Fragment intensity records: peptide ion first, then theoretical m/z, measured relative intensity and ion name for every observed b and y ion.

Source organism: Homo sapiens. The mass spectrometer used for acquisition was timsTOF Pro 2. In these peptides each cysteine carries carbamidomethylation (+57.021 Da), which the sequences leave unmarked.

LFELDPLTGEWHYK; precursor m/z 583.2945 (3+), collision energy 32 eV
261.160 [47] b2
310.176 [100] y2
390.202 [46] b3
447.235 [51] y3
565.785 [84] y9^2
618.313 [49] b5
633.314 [68] y4
679.841 [65] y11^2
744.362 [48] y12^2
762.357 [45] y5
817.896 [37] y13^2
819.378 [69] y6
920.426 [61] y7
986.519 [64] b9
1130.563 [31] y9

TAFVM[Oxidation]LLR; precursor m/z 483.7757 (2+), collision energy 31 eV
288.203 [82] y2
548.323 [18] y4
647.391 [100] y5
679.348 [39] b6
794.459 [72] y6
865.496 [44] y7

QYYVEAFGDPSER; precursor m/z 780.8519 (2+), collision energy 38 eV
292.129 [58] b2
455.193 [41] b3
488.246 [100] y4
554.261 [40] b4
603.273 [35] y5
660.295 [50] y6
683.304 [27] b5
754.341 [15] b6
807.363 [43] y7
878.400 [67] y8
901.409 [31] b7
1007.443 [65] y9
1106.511 [32] y10
1269.575 [56] y11

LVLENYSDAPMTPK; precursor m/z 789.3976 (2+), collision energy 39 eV
213.160 [61] b2
244.166 [100] y2
326.244 [58] b3
455.286 [97] b4
476.254 [43] y4
569.329 [43] b5
573.307 [73] y5
644.344 [71] y6
732.393 [75] b6
759.371 [71] y7
846.403 [84] y8
934.452 [75] b8
1009.466 [65] y9
1123.509 [31] y10
1233.582 [47] b11
1252.551 [51] y11

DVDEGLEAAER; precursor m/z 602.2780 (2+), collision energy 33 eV
215.103 [28] b2
304.162 [51] y2
330.130 [49] b3
375.199 [25] y3
446.236 [66] y4
459.172 [34] b4
516.194 [25] b5
575.278 [90] y5
629.278 [20] b6
688.362 [63] y6
745.384 [65] y7
758.320 [26] b7
829.357 [15] b8
874.427 [64] y8
900.395 [22] b9
989.453 [100] y9

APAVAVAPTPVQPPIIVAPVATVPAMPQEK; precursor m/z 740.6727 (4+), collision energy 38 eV
240.134 [62] b3
339.203 [59] b4
400.702 [40] y7^2
410.240 [41] b5
501.267 [95] y4
509.308 [43] b6
580.345 [46] b7
632.307 [18] y5
669.858 [100] y13^2
677.398 [54] b8
703.344 [51] y6
778.446 [37] b9
800.397 [47] y7
899.466 [36] y8
929.529 [63] y18^2
974.567 [32] b11
1000.513 [33] y9
1102.625 [49] b12

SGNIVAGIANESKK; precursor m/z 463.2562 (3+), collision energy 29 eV
259.104 [69] b3
303.166 [62] y5^2
362.240 [76] y3
395.227 [98] y7^2
459.256 [77] y9^2
471.256 [53] b5
491.282 [52] y4
508.790 [52] y10^2
542.293 [69] b6
605.325 [50] y5
621.328 [50] b13^2
676.362 [61] y6
712.399 [51] b8
846.468 [100] y8
917.505 [12] y9
1016.573 [36] y10

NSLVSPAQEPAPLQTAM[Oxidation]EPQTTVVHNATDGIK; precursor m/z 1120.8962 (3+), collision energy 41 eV
315.166 [69] b3
414.235 [94] b4
501.267 [100] b5
527.288 [57] y10^2
598.320 [37] b6
797.415 [70] b8
855.432 [25] y8
926.458 [59] b9
1218.115 [58] y23^2
1432.743 [33] b14